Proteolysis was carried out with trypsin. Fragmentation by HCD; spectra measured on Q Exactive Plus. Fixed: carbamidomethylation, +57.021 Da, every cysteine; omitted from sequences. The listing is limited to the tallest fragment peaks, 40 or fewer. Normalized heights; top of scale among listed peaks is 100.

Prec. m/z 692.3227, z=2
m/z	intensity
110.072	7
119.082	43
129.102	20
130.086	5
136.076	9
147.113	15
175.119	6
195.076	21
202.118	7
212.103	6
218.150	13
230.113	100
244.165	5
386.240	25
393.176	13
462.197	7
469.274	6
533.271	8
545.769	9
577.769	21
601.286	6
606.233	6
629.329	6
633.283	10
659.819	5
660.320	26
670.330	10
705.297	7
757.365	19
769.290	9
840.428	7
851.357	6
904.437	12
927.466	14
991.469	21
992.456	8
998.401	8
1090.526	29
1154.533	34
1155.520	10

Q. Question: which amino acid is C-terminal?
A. Lysine, i.e. K.

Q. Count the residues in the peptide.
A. Number of residues: 12.

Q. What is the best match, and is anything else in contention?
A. TQYSFSHM[Oxidation]PAAK
How sure: 99%
Not ruled out: none in contention

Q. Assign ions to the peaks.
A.
* 110.072 = immonium H
* 129.102 = y1-H2O
* 130.086 = y1-NH3
* 136.076 = immonium Y
* 147.113 = y1
* 202.118 = a2
* 212.103 = b2-H2O
* 218.150 = y2
* 230.113 = b2
* 386.240 = y4
* 393.176 = b3
* 462.197 = b4-H2O
* 469.274 = y5-CH4SO
* 533.271 = y5
* 545.769 = y10-CH4SO^2
* 577.769 = y10^2
* 633.283 = y11-NH3^2
* 660.320 = prec-CH4SO^2
* 670.330 = y6
* 757.365 = y7
* 851.357 = b7
* 904.437 = y8
* 927.466 = y9-CH4SO
* 991.469 = y9
* 998.401 = b8
* 1090.526 = y10-CH4SO
* 1154.533 = y10

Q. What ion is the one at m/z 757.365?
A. The peak at m/z 757.365 comes from y7, that is, the last 7 residues (SHMPAAK), charge 1+.

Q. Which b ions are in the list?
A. b2, b3, b7 and b8.